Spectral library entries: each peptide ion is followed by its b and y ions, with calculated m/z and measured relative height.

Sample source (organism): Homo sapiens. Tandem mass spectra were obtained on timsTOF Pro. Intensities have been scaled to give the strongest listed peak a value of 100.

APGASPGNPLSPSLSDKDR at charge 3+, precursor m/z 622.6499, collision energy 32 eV
226.119 67 b3
267.138 21 y4(2+)
297.156 21 b4
367.196 21 y6(2+)
384.188 52 b5
410.712 18 y7(2+)
418.241 26 y3
459.238 100 y8(2+)
502.754 45 y9(2+)
533.268 8 y4
538.262 24 b7
607.822 41 y11(2+)
620.300 55 y5
652.305 77 b8
664.844 12 y12(2+)
693.355 21 y13(2+)
733.384 36 y6
741.881 33 y14(2+)
749.358 17 b9
785.397 20 y15(2+)
820.416 9 y7
846.415 28 b18(2+)
849.426 22 y17(2+)
862.442 4 b10
897.953 40 y18(2+)
917.469 60 y8
949.474 16 b11
1004.501 38 y9
1117.585 15 y10
1214.638 10 y11

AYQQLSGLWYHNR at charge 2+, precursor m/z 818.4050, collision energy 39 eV
235.108 66 b2
289.162 59 y2
363.166 52 b3
426.221 97 y3
491.225 48 b4
589.284 100 y4
604.309 19 b5
748.362 10 b7
775.363 64 y5
861.446 28 b8
888.448 40 y6
945.469 80 y7
1032.501 58 y8
1145.585 18 y9
1210.589 27 b10
1273.644 42 y10
1401.702 16 y11

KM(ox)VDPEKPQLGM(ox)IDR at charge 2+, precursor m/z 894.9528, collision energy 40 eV
375.206 100 b3
490.233 100 b4
587.286 32 b5
607.287 17 y5
716.328 28 b6
720.371 36 y6
844.423 32 b7
848.429 14 y7
941.476 31 b8
945.482 8 y8
1073.577 34 y9
1182.619 7 b10
1299.673 30 y11